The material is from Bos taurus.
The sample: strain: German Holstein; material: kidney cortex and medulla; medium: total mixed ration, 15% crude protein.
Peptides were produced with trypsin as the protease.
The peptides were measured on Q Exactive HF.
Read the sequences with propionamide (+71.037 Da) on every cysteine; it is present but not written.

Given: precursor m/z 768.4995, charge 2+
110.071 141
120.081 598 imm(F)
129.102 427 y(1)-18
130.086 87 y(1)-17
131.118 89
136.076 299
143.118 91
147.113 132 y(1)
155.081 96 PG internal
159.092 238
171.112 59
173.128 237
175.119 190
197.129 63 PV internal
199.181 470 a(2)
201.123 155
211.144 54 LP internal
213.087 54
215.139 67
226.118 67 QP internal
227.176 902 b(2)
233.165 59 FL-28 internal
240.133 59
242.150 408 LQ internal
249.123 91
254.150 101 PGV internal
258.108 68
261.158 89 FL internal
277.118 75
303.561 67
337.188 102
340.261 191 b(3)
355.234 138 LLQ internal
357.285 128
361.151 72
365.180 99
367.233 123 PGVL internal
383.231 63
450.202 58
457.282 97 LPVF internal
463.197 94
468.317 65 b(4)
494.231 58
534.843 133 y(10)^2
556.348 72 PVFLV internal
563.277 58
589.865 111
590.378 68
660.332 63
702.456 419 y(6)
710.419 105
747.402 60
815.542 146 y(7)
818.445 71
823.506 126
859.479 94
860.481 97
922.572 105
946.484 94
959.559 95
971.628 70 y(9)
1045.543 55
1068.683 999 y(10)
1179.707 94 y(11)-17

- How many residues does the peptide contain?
  14 amino acid residues.

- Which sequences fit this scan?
  LLLQPGVLPVFLVK [near certain]

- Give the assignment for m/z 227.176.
  The annotation at m/z 227.176 is b(2), which stands for the first 2 residues (LL), charge 1+.

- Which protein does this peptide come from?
  Organic cation transporter-like protein 2 (SLC22A18, A0AAA9TLE3), residues 265 to 278.

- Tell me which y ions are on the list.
  y1, y6, y7, y9 and y10.